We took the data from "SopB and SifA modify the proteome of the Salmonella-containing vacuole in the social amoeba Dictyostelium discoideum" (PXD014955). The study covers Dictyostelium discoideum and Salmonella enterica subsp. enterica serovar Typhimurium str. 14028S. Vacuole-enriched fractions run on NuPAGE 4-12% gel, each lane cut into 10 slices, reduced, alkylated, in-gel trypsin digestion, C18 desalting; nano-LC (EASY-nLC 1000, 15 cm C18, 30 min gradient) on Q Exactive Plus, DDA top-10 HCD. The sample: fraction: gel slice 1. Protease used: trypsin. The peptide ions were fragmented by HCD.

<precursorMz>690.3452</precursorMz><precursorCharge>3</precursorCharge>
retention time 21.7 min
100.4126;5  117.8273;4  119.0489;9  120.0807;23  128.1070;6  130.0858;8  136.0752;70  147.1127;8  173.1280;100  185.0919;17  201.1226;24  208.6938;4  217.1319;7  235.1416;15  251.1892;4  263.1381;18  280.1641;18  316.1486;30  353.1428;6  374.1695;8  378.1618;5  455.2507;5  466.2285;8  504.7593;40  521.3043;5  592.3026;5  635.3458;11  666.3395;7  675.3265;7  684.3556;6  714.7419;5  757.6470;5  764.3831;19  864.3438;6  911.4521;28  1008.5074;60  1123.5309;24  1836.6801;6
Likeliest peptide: SIDAPSIYVDPFENNFIK - very strong
Modifications: none; Precursor error: -0.7 ppm; Matched intensity: 85%; Cleavages seen: 10 of 17; Residues whose order the peaks leave open: S1-I2, A4-I7, Y8-V9, N15-I17
Assigned peaks:
a2 173.1280
imm Y 136.0752
y8 1008.5074
y8^2+ 504.7593
b3 316.1486
y7 911.4521
y9 1123.5309
b2 201.1226
imm F 120.0807
y6 764.3831
int(YV) 263.1381
int(PS) 185.0919
int(YV-CO) 235.1416
y5 635.3458
b5-H2O 466.2285
y1 147.1127
y1-NH3 130.0858
int(PFE) 374.1695
int(PSIYVD) 675.3265
b7-H2O 666.3395
b7 684.3556
int(YVD) 378.1618
y4 521.3043